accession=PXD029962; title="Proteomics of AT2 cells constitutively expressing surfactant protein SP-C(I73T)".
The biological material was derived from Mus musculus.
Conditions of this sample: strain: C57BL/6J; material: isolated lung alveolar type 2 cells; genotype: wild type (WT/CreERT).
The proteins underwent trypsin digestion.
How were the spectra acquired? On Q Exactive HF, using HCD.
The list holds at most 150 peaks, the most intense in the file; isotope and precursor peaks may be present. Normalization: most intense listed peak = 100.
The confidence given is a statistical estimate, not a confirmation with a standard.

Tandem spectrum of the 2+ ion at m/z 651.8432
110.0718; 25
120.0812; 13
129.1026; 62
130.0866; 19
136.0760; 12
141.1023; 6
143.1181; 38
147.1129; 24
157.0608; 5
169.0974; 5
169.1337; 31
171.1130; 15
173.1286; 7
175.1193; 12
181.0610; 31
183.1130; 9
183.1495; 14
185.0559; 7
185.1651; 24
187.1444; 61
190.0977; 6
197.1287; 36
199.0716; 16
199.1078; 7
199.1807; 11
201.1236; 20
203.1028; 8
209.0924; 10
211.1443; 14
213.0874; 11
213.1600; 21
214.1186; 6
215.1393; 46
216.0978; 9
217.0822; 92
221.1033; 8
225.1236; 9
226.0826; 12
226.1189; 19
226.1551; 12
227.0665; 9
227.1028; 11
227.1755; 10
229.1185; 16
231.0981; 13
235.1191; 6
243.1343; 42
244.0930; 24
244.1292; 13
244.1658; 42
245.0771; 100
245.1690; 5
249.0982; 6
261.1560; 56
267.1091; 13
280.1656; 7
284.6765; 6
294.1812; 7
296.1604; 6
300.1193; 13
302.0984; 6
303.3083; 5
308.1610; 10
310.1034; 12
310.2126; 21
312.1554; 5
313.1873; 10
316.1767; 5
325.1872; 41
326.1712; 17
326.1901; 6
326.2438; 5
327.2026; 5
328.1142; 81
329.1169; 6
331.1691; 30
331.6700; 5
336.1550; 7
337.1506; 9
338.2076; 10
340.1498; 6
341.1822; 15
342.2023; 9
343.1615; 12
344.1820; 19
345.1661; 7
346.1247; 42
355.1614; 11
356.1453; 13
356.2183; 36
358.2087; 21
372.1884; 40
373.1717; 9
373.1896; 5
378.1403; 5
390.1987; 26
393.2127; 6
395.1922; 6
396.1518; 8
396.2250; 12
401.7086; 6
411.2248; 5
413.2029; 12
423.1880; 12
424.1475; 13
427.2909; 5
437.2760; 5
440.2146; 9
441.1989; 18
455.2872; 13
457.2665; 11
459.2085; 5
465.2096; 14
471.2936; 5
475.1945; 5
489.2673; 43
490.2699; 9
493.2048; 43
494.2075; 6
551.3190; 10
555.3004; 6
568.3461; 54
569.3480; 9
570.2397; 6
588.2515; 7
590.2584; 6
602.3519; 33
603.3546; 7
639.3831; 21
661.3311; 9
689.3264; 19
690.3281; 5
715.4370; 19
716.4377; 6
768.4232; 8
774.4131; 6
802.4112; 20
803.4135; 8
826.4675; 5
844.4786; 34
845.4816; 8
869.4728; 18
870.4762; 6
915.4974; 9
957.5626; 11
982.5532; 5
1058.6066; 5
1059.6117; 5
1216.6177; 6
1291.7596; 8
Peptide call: DETIEIIVENK [confident, 99%]
Mods: none
Molecular formula: C56H95N13O22
Calculated monoisotopic mass: 1301.6715 Da
Precursor error: +0.3 ppm
Backbone bonds with an ion: 9 of 10
Stretches of unproven order: D1-E2
Matched peaks: b2 = 245.0771, a2 = 217.0822, b3-H2O = 328.1142, y1-H2O = 129.1026, y2 = 261.1560, y4 = 489.2673, b3 = 346.1247, y3-H2O = 372.1884, internal IEI = 356.2183, y7 = 844.4786, y5 = 602.3519, y3 = 390.1987, y1 = 147.1129, internal ETI = 344.1820, y6 = 715.4370, y1-NH3 = 130.0866, b4-H2O = 441.1989, internal ETI-H2O = 326.1712, internal EIIV = 455.2872, y2-NH3 = 244.1292, internal VEN = 343.1615, internal TIEI = 457.2665, y8 = 957.5626, internal IEI-H2O = 338.2076, y3-NH3 = 373.1717, b2-H2O = 227.0665, internal IVE = 342.2023, y4 isotope = 490.2699, y7 isotope = 845.4816, y5 isotope = 603.3546, b5 = 588.2515, b3-H2O isotope = 329.1169, b5-H2O = 570.2397, y6 isotope = 716.4377, b4 = 459.2085, internal IIV = 326.2438, y7-H2O = 826.4675, y9 = 1058.6066, y9 isotope = 1059.6117, y3-H2O isotope = 373.1896